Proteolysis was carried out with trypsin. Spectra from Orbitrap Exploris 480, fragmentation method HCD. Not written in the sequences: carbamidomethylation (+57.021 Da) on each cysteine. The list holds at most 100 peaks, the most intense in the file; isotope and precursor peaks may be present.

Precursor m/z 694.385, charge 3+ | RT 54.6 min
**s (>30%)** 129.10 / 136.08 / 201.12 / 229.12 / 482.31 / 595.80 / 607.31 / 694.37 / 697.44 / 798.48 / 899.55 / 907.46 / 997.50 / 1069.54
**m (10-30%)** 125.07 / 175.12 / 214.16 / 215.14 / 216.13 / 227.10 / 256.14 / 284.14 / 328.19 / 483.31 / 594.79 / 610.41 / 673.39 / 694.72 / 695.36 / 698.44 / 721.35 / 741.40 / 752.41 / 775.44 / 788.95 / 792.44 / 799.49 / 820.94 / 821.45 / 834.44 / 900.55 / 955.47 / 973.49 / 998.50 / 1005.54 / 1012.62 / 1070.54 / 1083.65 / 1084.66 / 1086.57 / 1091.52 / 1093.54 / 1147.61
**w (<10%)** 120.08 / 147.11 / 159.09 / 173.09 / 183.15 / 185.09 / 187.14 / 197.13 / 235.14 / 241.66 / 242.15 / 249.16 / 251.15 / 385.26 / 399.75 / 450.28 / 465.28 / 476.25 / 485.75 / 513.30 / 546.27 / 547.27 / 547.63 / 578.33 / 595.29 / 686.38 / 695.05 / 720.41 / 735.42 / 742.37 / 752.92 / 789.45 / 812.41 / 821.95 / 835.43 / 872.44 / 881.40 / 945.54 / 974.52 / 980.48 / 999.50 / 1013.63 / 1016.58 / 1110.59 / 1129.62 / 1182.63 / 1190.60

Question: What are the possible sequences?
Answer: DLVLHSM(ox)SVALTTSKPPLR
Estimated confidence: high, 99%
Other candidates: n/a

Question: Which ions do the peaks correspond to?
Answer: 175.12 y1; 385.26 y3; 482.31 y4; 241.66 y4++; 610.41 y5; 697.44 y6; 798.48 y7; 399.75 y7++; 1012.62 y9; 1083.65 y10; 752.41 y14++; 820.94 y15++; 229.12 b2; 328.19 b3; 578.33 b5; 1069.54 b10; 1182.63 b11; 465.28 y4-NH3; 720.41 y14-CH4SO++; 788.95 y15-CH4SO++; 835.43 b8-CH4SO; 980.48 b9-H2O; 1005.54 b10-CH4SO; 201.12 a2; 483.31 y4 isotope; 698.44 y6 isotope; 752.92 y14++ isotope; 789.45 y15-CH4SO++ isotope; 799.49 y7 isotope; 821.45 y15++ isotope; 821.95 y15++ 2nd isotope; 1070.54 b10 isotope; 1084.66 y10 isotope

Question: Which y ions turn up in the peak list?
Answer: y1, y3, y4, y5, y6, y7, y9, y10, y14 and y15.

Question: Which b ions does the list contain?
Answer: b2, b3, b5, b10 and b11.